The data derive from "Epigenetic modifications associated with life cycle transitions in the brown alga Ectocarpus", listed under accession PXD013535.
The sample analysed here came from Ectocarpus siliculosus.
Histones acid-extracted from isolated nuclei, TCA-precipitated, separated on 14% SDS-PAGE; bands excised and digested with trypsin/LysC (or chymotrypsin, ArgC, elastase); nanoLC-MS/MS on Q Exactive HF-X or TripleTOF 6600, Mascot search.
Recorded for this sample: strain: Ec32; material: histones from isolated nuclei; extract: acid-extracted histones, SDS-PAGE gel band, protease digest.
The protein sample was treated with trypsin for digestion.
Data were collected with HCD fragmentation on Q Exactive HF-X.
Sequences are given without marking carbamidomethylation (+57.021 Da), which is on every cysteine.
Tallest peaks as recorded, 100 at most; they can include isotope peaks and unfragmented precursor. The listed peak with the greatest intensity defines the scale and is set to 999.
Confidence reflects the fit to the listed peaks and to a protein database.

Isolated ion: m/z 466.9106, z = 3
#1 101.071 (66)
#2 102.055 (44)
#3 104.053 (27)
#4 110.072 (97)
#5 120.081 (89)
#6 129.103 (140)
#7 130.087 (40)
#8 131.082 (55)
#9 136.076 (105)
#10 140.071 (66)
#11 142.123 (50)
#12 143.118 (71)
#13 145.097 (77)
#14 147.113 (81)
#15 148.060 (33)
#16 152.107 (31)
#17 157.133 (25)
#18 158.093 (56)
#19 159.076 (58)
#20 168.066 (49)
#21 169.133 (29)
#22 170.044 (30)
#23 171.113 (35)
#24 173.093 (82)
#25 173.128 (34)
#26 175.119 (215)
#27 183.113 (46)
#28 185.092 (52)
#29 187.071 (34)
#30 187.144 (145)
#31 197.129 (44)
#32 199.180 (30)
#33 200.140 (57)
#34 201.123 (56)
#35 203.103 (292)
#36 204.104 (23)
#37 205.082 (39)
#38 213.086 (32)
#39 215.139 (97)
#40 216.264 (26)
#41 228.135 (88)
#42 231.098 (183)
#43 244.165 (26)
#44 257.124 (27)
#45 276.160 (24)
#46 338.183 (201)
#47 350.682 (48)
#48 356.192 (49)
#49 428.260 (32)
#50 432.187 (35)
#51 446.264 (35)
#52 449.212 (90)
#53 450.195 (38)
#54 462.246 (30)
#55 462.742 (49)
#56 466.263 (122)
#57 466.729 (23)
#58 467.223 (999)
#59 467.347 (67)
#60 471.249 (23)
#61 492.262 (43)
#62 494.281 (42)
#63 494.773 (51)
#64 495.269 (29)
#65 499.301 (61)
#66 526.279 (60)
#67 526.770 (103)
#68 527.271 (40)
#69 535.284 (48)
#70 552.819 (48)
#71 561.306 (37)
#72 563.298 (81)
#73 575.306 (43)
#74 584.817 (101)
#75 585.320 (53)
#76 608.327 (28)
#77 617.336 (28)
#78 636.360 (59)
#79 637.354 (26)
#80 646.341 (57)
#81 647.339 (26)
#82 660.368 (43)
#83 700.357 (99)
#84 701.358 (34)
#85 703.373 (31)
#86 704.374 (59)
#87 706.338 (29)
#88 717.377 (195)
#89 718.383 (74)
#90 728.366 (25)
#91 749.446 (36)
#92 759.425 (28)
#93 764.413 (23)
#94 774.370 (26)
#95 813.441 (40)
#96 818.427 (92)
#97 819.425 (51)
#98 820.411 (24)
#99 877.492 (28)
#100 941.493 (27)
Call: TEVQQLHAGM[Oxidation]IR
Reliability: almost certain, 99%
Formula: C58H99N19O19S
Cleavages seen: 8 of 11
Taxon: Ectocarpus siliculosus
Residues whose order the peaks leave open: T1-E2, G9-I11
Assigned peaks: 203.103: a2, 175.119: y1, 231.098: b2, 526.770: y9-NH3(2+), 584.817: y10(2+), 700.357: y6, 110.072: immonium H, 563.298: y5, 101.071: immonium Q, 499.301: y5-CH4SO, 636.360: y6-CH4SO, 158.093: y1-NH3, 585.320: y10(2+)+i, 462.742: y8-NH3(2+), 356.192: int(VQQ), 535.284: y9(2+), 350.682: y6(2+), 552.819: y10-CH4SO(2+), 102.055: immonium E, 492.262: y4, 527.271: y9-NH3(2+)+i, 813.441: y7, 749.446: y7-CH4SO, 701.358: y6+i, 428.260: y4-CH4SO, 213.086: b2-H2O, 941.493: y8, 104.053: immonium M, 204.104: a2+i, 471.249: y8(2+)